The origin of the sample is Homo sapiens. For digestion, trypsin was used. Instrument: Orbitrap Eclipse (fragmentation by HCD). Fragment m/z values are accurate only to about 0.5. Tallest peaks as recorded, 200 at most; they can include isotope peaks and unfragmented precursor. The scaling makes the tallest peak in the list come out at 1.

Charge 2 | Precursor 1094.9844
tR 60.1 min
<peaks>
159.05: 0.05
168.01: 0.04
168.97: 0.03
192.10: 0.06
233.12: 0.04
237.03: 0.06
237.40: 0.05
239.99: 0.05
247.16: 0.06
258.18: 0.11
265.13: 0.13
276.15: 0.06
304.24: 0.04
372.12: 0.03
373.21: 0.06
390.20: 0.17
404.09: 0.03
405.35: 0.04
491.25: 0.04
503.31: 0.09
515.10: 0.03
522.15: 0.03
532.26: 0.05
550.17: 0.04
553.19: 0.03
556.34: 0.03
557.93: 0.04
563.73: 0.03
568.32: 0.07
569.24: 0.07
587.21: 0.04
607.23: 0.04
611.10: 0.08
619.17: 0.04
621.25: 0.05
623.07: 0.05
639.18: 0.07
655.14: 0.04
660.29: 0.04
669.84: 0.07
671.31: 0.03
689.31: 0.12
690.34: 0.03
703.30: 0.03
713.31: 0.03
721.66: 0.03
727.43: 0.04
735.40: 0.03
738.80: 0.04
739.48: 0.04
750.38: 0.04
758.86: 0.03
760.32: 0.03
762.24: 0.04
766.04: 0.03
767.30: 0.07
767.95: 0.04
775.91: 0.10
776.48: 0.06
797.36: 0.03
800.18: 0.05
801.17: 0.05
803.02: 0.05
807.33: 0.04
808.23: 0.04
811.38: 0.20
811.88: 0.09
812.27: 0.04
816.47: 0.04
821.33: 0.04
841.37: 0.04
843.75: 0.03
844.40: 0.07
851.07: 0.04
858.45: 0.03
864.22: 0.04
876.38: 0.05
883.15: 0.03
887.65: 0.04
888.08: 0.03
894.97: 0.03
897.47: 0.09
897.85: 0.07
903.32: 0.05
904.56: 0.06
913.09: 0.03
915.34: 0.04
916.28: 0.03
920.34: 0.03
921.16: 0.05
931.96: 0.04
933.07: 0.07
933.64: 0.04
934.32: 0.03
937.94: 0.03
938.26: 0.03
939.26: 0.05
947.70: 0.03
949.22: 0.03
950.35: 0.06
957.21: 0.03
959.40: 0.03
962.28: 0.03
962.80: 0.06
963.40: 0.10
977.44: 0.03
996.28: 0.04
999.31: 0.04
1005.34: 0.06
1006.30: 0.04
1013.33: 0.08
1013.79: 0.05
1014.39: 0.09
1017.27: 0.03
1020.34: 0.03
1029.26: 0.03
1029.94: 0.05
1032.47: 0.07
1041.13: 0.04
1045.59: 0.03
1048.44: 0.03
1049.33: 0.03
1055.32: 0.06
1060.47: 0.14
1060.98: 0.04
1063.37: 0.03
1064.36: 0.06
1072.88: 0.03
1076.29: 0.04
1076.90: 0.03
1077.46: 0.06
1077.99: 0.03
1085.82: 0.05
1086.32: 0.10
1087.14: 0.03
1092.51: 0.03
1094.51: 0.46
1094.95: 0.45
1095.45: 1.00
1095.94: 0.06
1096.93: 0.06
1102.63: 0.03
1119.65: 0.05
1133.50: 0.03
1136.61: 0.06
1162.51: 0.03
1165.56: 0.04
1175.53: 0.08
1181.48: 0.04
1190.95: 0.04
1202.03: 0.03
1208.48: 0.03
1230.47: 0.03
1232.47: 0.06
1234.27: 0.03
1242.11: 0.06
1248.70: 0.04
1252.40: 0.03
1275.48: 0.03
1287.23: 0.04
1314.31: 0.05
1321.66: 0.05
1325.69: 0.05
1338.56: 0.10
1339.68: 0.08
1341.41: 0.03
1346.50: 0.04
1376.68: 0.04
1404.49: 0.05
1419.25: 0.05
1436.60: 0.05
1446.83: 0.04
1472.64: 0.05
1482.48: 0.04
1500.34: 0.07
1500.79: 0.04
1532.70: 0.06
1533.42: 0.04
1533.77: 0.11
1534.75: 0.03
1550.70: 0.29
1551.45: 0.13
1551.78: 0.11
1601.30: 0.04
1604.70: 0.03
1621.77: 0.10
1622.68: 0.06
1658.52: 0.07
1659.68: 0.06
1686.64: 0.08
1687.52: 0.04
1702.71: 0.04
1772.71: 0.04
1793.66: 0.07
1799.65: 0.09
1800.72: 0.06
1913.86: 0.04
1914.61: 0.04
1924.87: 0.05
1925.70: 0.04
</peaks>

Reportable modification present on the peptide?
The answer is no.

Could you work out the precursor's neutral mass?
Using (m/z − 1.00728) × 2, the mass is 2187.954 Da.

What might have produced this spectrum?
1) YTMGDAPDYDRSQWLNEK - high, 99%

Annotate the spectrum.
- y2, 276.15
- y3, 390.20
- y4, 503.31
- y5, 689.31
- y7, 904.56
- y8, 1060.47
- y9, 1175.53
- y10, 1338.56
- y11^2+, 727.43
- y12, 1550.70
- y12^2+, 775.91
- y13, 1621.77
- y13^2+, 811.38
- y15^2+, 897.47
- y16, 1924.87
- y16^2+, 963.40
- b2, 265.13
- b5, 568.32
- b6, 639.18
- b9, 1014.39
- b14, 1686.64
- b15, 1799.65
- b16, 1913.86
- y3-18, 372.12
- y5-18, 671.31
- y11-17, 1436.60
- y12-18, 1532.70
- y13-17, 1604.70
- b2-18, 247.16
- b5-18, 550.17
- b6-18, 621.25
- a2, 237.03
- p-18^2+, 1086.32
- imm(W), 159.05
- y5 13C, 690.34
- y10 13C, 1339.68
- y13 13C, 1622.68
- b14 13C, 1687.52
- b15 13C, 1800.72
- y16 13C, 1925.70